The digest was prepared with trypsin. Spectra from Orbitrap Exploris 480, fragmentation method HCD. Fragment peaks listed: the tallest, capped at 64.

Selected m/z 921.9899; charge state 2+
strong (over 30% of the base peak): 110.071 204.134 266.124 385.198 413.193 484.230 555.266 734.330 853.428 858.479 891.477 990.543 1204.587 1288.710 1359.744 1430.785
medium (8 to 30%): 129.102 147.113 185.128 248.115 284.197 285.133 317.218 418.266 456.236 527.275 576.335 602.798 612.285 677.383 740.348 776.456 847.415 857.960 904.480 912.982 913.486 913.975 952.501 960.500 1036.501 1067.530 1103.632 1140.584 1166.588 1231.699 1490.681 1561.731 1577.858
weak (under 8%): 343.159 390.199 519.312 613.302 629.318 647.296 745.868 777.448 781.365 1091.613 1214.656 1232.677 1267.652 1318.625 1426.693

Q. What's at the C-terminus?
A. Residue: lysine (K).

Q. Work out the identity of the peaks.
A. y1 = 147.113 | y2 = 204.134 | y3 = 317.218 | y4 = 418.266 | y5 = 519.312 | y6 = 576.335 | y7 = 677.383 | y8 = 776.456 | y9 = 891.477 | y10 = 990.543 | y11 = 1103.632 | y12 = 1231.699 | y13 = 1288.710 | y14 = 1359.744 | y15 = 1430.785 | y16 = 1577.858 | y17++ = 857.960 | b3 = 266.124 | b4 = 413.193 | b5 = 484.230 | b6 = 555.266 | b7 = 612.285 | b8 = 740.348 | b9 = 853.428 | b10 = 952.501 | b11 = 1067.530 | b12 = 1166.588 | b13 = 1267.652 | y1-H2O = 129.102 | y12-NH3 = 1214.656 | b3-H2O = 248.115 | a4 = 385.198 | a5 = 456.236 | a6 = 527.275 | prec-H2O++ = 912.982 | internal-HF = 285.133 | H immonium = 110.071 | prec-H2O++ isotope = 913.486

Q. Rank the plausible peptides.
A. AGHFAAGQLVDVTGTTIGK
Posterior probability: 99%
Probably mixed in: LAVAGDNPM[+15.9949]LLSEQDAGK (2+), giving b2 = 185.128 | b3 = 284.197 | y4 = 390.199 | y6 = 647.296 | y7 = 734.330 | y8 = 847.415 | y9 = 960.500 | y11 = 1204.587 | y12 = 1318.625 | y14 = 1490.681